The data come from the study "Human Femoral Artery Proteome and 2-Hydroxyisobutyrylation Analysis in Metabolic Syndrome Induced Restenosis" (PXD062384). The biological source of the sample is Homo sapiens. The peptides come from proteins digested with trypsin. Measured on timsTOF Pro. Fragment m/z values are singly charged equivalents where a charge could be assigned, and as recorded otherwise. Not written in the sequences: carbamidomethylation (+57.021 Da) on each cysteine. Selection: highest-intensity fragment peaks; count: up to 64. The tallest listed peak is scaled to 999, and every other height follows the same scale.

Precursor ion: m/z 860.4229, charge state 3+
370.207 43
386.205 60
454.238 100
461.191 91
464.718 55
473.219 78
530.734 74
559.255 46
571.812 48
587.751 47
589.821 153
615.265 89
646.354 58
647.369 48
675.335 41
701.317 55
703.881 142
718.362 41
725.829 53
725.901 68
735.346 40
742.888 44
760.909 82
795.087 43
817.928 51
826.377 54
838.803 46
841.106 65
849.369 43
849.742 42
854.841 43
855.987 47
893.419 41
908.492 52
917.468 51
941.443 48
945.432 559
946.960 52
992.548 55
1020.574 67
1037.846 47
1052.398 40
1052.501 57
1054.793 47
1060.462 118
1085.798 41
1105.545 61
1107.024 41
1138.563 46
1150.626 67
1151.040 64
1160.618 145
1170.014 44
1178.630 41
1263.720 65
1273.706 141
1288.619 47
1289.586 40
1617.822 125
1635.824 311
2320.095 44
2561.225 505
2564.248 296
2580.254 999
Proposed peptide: FLTHTHGLLGTLNNDPTDDFTLH (fairly confident)
Chemical formula: C115H171N31O37; Theoretical neutral mass: 2578.2452 Da; Bonds covered: 9 of 22; From protein: Sushi domain-containing protein 2 (SUSD2, Q9UGT4); Residues: 588-610; Species: Homo sapiens; Cleavage: one end was not made by the enzyme; Order taken from the database: F1-G7, G10-T11, P16-F20, T21-H23
Explained peaks: 945.432 -> y(8); 589.821 -> b(11)++; 1160.618 -> b(11)-H2O; 1273.706 -> b(12)-H2O; 1617.822 -> b(15)-NH3; 1060.462 -> y(9); 454.238 -> b(8)++; 473.219 -> y(8)++; 530.734 -> y(9)++; 1020.574 -> b(9); 1151.040 -> y(21)-H2O++; 1105.545 -> b(20)++; 386.205 -> internal GTLN; 646.354 -> b(12)++; 701.317 -> y(12)++; 817.928 -> b(15)++; 587.751 -> y(10)++; 370.207 -> y(3); 1178.630 -> b(11); 893.419 -> y(16)++